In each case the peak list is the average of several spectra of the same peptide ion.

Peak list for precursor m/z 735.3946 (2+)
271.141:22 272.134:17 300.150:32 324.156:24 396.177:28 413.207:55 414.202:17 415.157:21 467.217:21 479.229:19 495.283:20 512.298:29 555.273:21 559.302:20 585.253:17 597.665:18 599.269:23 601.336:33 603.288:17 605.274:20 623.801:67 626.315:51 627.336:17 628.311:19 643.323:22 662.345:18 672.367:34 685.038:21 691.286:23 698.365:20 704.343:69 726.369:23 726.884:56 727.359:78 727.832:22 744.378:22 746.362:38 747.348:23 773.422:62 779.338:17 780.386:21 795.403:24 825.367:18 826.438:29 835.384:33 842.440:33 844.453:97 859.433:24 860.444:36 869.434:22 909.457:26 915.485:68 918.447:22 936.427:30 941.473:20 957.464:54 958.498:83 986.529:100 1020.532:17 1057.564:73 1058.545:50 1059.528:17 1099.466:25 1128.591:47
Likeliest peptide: QAAAAAAAATAAAAAAAR - very strong, 99%
Elemental formula: C60H104N22O21; Calculated mass: 1468.7746 Da; Cleavages seen: 9 of 17; Order not fixed by the main ion series: Q1-A3, A12-R18
Interpreted peaks: b3 271.141, b4-H2O 324.156, b5-NH3 396.177, b5 413.207, b6-NH3 467.217, b7 555.273, y7 601.336, b8 626.315, y16-NH3²⁺ 627.336, y17-H2O²⁺ 662.345, y8 672.367, prec-H2O²⁺ 726.369, prec-NH3²⁺ 726.884, y9 773.422, b10-H2O 780.386, y10-H2O 826.438, y10 844.453, b11 869.434, y11 915.485, y12 986.529, y13 1057.564, y14 1128.591

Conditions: Biological source: Zea mays. Fragmentation type: CID.